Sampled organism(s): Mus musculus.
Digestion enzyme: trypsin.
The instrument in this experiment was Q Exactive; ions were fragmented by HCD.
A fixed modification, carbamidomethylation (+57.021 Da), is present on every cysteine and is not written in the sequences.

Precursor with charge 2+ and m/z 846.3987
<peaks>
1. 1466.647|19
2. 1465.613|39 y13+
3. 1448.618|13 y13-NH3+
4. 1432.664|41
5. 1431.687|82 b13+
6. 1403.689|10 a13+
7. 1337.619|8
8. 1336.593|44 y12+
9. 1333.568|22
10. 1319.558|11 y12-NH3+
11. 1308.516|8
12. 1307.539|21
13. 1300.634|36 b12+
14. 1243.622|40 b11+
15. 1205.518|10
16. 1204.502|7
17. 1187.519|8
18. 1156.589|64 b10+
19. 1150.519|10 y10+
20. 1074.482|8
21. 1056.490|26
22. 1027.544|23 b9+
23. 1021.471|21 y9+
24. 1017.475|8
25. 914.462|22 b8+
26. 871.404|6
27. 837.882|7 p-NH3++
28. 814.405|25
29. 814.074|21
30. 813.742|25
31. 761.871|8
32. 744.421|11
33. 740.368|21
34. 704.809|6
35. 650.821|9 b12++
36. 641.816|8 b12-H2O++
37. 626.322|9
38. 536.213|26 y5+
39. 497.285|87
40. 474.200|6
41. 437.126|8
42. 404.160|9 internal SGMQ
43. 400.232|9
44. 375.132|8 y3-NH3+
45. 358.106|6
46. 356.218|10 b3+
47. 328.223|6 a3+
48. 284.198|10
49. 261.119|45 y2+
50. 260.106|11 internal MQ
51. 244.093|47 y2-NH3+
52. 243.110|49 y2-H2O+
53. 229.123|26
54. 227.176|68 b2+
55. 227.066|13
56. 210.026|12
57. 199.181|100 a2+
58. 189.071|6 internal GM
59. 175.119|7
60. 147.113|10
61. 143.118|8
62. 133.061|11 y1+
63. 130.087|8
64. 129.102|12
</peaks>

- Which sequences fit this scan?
  LLEGEESRLESGMQN
P(correct): 99%

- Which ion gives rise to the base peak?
  The annotation at m/z 199.181 is a2+, which stands for the first 2 residues (LL), charge 1+, minus CO.

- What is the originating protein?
  Keratin, type II cytoskeletal 8 (Krt8, P11679), residues 400 to 414.

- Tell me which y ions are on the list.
  y1, y2, y5, y9, y10, y12 and y13.